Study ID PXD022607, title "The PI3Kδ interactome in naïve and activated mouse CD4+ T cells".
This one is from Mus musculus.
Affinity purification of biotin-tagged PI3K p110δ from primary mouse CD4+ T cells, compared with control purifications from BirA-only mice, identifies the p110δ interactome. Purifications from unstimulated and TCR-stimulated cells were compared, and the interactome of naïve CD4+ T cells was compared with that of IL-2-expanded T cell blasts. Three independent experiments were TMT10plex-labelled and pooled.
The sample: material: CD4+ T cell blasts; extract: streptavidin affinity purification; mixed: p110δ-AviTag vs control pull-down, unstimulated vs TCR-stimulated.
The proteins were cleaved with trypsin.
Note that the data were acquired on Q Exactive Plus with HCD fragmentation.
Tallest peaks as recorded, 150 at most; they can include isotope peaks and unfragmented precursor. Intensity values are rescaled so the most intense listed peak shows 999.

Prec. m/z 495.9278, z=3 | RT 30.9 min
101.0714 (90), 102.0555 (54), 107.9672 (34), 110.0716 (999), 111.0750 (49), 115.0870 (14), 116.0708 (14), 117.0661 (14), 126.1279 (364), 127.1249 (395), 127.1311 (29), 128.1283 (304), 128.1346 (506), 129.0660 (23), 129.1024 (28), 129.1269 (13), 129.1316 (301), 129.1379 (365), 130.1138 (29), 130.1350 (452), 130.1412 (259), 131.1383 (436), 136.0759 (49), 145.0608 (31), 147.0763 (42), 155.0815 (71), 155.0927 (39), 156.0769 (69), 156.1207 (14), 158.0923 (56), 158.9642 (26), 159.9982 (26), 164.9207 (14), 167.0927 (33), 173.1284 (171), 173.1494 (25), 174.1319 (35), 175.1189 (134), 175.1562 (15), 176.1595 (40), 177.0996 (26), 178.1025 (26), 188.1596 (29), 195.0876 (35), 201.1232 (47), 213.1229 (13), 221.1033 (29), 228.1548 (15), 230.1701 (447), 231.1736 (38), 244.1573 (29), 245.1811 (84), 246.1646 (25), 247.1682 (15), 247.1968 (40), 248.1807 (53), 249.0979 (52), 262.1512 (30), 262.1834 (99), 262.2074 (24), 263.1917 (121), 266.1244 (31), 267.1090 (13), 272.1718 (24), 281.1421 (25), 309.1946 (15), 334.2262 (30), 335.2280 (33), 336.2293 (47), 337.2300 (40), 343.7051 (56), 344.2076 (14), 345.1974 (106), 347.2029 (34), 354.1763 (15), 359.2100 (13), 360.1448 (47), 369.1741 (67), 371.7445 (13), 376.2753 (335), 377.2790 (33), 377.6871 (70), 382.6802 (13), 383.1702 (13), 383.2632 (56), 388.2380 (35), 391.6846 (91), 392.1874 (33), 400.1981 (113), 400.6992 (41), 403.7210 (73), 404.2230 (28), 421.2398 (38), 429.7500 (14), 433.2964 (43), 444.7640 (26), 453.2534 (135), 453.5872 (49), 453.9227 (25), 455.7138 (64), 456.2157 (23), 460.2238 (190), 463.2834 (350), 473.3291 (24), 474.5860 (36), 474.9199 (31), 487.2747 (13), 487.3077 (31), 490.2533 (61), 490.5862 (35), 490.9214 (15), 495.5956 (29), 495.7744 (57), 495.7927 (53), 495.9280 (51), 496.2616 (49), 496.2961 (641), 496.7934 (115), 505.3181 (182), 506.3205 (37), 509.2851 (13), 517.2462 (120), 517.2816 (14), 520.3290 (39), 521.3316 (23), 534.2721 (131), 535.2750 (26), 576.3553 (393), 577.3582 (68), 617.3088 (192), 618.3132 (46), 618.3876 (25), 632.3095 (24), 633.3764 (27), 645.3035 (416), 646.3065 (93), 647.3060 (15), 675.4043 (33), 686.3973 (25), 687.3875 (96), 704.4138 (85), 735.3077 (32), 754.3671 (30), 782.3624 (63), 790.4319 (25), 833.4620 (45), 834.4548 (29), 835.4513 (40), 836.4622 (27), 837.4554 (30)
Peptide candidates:
#1 [+229.1629]-DDGQHQAEK[+229.1629]	0.99
Mods: a TMT 6/10/11-plex tag on the N-terminus and a TMT 6/10/11-plex tag on K9; Precursor mass error: -0.6 ppm; Share of listed intensity explained: 63%; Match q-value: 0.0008; Protein: Dedicator of cytokinesis protein 2 (Dock2, Q8C3J5); Species: Mus musculus; Order not shown by the fragments: none
Peak identities: 110.0716 H immonium, 128.1346 reporter ion, 130.1350 reporter ion, 230.1701 whole tag, 131.1383 reporter ion, 645.3035 b4, 127.1249 reporter ion, 576.3553 y3, 129.1379 reporter ion, 126.1279 reporter ion, 376.2753 y1, 128.1283 reporter ion, 129.1316 reporter ion, 130.1412 reporter ion, 617.3088 a4, 460.2238 b2, 505.3181 y2, 517.2462 b3, 345.1974 b1, 687.3875 y4-NH3, 646.3065 b4 isotope, 391.6846 b5++, 101.0714 Q immonium, 704.4138 y4, 577.3582 y3 isotope, 455.7138 b6++, 782.3624 b5, 490.2533 p-NH3+++, 343.7051 y4-H2O++, 102.0555 E immonium, 495.9280 p+++, 111.0750 H immonium isotope, 496.2616 p+++ isotope, 618.3132 a4 isotope, 421.2398 y5++, 231.1736 whole tag isotope, 506.3205 y2 isotope, 490.5862 p-NH3+++ isotope, 392.1874 b5++ isotope, 377.2790 y1 isotope, 266.1244 internal QH, 487.3077 y2-H2O, 754.3671 a5, 244.1573 y2-H2O++, 127.1311 reporter ion, 686.3973 y4-H2O, 456.2157 b6++ isotope, 490.9214 p-NH3+++ 2nd isotope, 647.3060 b4 2nd isotope, 344.2076 y4-H2O++ isotope, 382.6802 b5-H2O++, 383.1702 b5-NH3++, 129.1269 reporter ion